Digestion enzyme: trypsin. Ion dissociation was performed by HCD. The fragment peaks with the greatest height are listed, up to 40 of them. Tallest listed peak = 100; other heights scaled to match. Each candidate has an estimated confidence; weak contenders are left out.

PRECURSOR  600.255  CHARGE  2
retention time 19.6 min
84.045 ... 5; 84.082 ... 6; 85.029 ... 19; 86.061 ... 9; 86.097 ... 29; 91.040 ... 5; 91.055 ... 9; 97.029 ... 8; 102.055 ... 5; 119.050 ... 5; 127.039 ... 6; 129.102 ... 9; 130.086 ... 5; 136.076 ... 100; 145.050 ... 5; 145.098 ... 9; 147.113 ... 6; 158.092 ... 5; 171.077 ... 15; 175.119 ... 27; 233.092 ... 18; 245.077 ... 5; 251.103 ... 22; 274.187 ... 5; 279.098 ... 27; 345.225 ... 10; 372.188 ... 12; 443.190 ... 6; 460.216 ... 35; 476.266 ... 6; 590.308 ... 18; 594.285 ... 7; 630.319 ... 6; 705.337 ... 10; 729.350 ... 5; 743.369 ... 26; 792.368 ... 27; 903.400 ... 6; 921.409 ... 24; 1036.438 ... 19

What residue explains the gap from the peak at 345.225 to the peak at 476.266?
Gap 131.041: methionine (M), residue mass 131.040.

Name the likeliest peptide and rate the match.
1. YDESDNMAVR [almost certain, 99%]

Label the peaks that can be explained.
84.05 E-H2O immonium, 102.06 E immonium, 136.08 Y immonium, 158.09 y1-NH3, 175.12 y1, 245.08 DE internal, 251.10 a2, 274.19 y2, 279.10 b2, 345.23 y3, 476.27 y4, 590.31 y5, 705.34 y6, 792.37 y7, 903.40 y8-H2O, 921.41 y8, 1036.44 y9

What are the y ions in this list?
y1, y2, y3, y4, y5, y6, y7, y8 and y9.